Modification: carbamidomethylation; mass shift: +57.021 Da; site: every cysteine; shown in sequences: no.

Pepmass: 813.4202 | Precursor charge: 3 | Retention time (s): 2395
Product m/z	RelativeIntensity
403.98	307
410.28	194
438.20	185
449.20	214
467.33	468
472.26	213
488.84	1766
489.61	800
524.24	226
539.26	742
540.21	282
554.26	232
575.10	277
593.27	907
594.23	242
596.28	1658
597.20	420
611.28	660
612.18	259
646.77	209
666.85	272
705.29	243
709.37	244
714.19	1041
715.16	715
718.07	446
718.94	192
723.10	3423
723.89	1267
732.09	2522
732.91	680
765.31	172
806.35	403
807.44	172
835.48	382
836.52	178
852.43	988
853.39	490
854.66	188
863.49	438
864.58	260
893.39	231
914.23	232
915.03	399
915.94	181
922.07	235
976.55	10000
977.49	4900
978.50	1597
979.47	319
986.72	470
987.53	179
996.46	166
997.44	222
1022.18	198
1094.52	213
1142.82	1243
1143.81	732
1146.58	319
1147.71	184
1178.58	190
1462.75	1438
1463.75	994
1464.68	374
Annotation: 539.26 = y5, 596.28 = y6, 709.37 = y7, 806.35 = y8, 863.49 = y9, 976.55 = y10, 488.84 = y10^2+, 1146.58 = y12, 986.72 = y21^2+, 1142.82 = y25^2+, 467.33 = b6, 524.24 = b7, 611.28 = b8, 893.39 = b11, 1178.58 = b14, 646.77 = b15^2+, 1462.75 = b17, 732.09 = b17^2+, 922.07 = b21^2+, 449.20 = b6-H2O, 593.27 = b8-H2O, 723.10 = b17-H2O^2+, 540.21 = y5 M+1, 594.23 = b8-H2O M+1, 597.20 = y6 M+1, 612.18 = b8 M+1, 807.44 = y8 M+1, 864.58 = y9 M+1, 977.49 = y10 M+1, 1147.71 = y12 M+1, 1463.75 = b17 M+1
Proposed peptide: GPPGSAGSPGKDGLNGLP(ox)GPIGPP(ox)GPR (more likely than not)

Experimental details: Taxonomy: Mus musculus. Conditions of this sample: treatment: pulsed SILAC heavy lysine diet. Protease: trypsin. Fragmentation by CID. The fragment scans are low resolution (about ±0.5 m/z).